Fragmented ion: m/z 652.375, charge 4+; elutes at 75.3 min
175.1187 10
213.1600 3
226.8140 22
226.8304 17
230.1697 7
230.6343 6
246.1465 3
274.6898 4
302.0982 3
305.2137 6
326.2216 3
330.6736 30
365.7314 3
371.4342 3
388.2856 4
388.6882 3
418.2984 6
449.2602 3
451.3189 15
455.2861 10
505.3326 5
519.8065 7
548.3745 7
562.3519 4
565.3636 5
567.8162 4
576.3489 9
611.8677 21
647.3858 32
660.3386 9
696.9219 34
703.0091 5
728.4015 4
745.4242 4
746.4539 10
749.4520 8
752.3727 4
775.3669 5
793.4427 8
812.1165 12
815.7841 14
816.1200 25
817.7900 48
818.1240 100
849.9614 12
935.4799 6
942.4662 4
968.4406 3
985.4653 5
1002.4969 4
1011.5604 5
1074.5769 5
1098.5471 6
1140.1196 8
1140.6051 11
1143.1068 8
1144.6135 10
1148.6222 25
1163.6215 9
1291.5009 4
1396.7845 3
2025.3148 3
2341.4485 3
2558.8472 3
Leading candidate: [TMTpro]-K[TMTpro]GDEIAAVVLQVDAERER
Chance of being right: 0.99
Other candidates: -
Modifications: a TMTpro tag on the N-terminus and a TMTpro tag on K1
Elemental formula: C100[13C]14H194N28[15N]4O36
Bond coverage: 13 of 17
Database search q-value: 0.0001
Order taken from the database: G2-D3, Q11-V12, A14-E15, R16-E17
Peaks accounted for: y1 (175.1187); y3++ (230.6343); int(GDE) (302.0982); cleaved tag (305.2137); y5++ (330.6736); b3++ (455.2861); b4++ (519.8065); b5++ (576.3489); b6++ (611.8677); b7++ (647.3858); y5 (660.3386); b8++ (696.9219); y13++ (728.4015); b9++ (746.4539); y6 (775.3669); y17++ (935.4799); y8-NH3 (985.4653); y8 (1002.4969); y9-NH3 (1098.5471)

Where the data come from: Digestion: trypsin. Data acquired on Orbitrap Fusion Lumos.